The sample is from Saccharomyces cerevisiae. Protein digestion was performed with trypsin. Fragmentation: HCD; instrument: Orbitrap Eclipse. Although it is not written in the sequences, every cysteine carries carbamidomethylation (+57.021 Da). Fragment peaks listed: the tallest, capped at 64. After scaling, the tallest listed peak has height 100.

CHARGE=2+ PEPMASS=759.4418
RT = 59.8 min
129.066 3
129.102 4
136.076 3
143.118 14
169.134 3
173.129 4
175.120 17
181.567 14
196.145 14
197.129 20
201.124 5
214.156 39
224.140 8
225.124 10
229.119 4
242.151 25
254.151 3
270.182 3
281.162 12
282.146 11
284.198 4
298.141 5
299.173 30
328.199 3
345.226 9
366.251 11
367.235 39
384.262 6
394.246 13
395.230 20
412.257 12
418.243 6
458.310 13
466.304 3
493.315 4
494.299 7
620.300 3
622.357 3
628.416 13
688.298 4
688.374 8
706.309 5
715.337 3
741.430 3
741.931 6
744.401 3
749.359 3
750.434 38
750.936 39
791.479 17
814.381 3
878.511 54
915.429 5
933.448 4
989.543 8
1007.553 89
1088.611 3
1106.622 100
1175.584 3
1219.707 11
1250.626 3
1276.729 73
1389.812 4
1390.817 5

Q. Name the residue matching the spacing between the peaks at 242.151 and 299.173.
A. The residue mass of glycine (G) is 57.021, which matches the gap of 57.022.

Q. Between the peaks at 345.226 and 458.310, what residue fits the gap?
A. The interval measures 113.084 and matches leucine or isoleucine (L/I), residue mass 113.084.

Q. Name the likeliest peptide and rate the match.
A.
- QLGIVESYK[Acetyl]LK[Acetyl]R, highly likely, 90%

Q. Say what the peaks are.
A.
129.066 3 [?]
129.102 4 [?]
136.076 3 [immonium Y]
143.118 14 [immonium K(ac)]
169.134 3 [?]
173.129 4 [?]
175.120 17 [y1]
181.567 14 [?]
196.145 14 [?]
197.129 20 [?]
201.124 5 [internal-VE-CO]
214.156 39 [a2]
224.140 8 [b2-H2O]
225.124 10 [b2-NH3]
229.119 4 [internal-VE]
242.151 25 [b2]
254.151 3 [?]
270.182 3 [internal-GIV]
281.162 12 [b3-H2O]
282.146 11 [b3-NH3]
284.198 4 [internal-K[Acetyl]L]
298.141 5 [?]
299.173 30 [b3]
328.199 3 [y2-NH3]
345.226 9 [y2]
366.251 11 [?]
367.235 39 [?]
384.262 6 [a4]
394.246 13 [b4-H2O]
395.230 20 [b4-NH3]
412.257 12 [b4]
418.243 6 [?]
458.310 13 [y3]
466.304 3 [?]
493.315 4 [b5-H2O]
494.299 7 [b5-NH3]
620.300 3 [?]
622.357 3 [b6-H2O]
628.416 13 [y4]
688.298 4 [?]
688.374 8 [?]
706.309 5 [?]
715.337 3 [?]
741.430 3 [?]
741.931 6 [?]
744.401 3 [?]
749.359 3 [?]
750.434 38 [prec-H2O++]
750.936 39 [prec-H2O++ iso1]
791.479 17 [y5]
814.381 3 [?]
878.511 54 [y6]
915.429 5 [?]
933.448 4 [?]
989.543 8 [y7-H2O]
1007.553 89 [y7]
1088.611 3 [y8-H2O]
1106.622 100 [y8]
1175.584 3 [?]
1219.707 11 [y9]
1250.626 3 [?]
1276.729 73 [y10]
1389.812 4 [y11]
1390.817 5 [y11 iso1]